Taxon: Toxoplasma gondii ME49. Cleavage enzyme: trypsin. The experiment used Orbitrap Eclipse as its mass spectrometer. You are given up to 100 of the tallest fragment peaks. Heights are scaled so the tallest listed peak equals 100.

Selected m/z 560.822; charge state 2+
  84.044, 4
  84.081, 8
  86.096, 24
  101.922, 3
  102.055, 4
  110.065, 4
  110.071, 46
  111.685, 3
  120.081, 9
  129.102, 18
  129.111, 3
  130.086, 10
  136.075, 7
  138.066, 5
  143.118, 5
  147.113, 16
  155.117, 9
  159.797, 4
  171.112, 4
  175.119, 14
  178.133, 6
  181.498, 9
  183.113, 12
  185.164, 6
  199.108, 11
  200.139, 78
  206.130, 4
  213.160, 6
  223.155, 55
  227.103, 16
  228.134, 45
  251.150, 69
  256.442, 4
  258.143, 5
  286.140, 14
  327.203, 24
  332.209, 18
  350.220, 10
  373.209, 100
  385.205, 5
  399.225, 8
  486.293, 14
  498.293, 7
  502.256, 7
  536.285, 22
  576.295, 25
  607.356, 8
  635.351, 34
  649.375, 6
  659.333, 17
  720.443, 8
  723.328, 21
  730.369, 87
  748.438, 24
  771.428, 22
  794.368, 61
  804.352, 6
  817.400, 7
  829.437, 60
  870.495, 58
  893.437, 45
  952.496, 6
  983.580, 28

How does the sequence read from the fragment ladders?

The neutral mass calculated from the precursor m/z 560.822 and charge 2+ is 1119.629 Da.

From a start of water plus a proton (19.018), the y ions read from the C-terminal end:
y1 147.113: +128.095 = K
y3 373.209: +226.096 = possibly E + P (order not shown)
y4 486.293: +113.084 = L/I
y? 771.428: +285.135 = possibly E + R, or V + W (order not shown)
y? 870.495: +99.067 = V
y? 983.580: +113.085 = L/I
What is left from the last y ion to MH+: 137.06 = H

The b-ion series, read from the N-terminus, with a start of 1.007 (one proton):
b2 251.150: +250.143 = possibly H + L/I (order not shown)
b3 350.220: +99.070 = V
b? 536.285: +186.065 = possibly W, or A + D, or E + G (order not shown)
b? 635.351: +99.066 = V
b? 748.438: +113.087 = L/I
How far from the last b ion to MH+ minus water? 354.19 = a stretch of undetermined residues

The steps fix HLV[186.065 Da]VL[226.096 Da]K, where a mass stands for residues that they leave open. L stands for leucine or isoleucine, which have the same mass.

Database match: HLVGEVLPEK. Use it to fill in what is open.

186.065 = GE (calculated 186.064)
226.096 = PE (calculated 226.095)
Whole peptide: calculated 1119.629 Da, measured 1119.629.

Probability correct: 99%
Fragment ions: 373.209 is y3, 251.150 is b2, 870.495 is y8, 223.155 is a2, 110.071 is immonium H, 635.351 is b6, 983.580 is y9, 748.438 is b7, 86.096 is immonium L/I, 771.428 is y7, 536.285 is b5, 129.102 is y1-H2O, 332.209 is b3-H2O, 147.113 is y1, 227.103 is int PE, 286.140 is int VGE, 486.293 is y4, 199.108 is int PE-CO, 350.220 is b3, 130.086 is y1-NH3, 84.081 is immonium K-NH3, 399.225 is int LVGE, 720.443 is a7, 607.356 is a6, 213.160 is int LV, 185.164 is int LV-CO, 258.143 is y2-H2O, 102.055 is immonium E, 84.044 is immonium E-H2O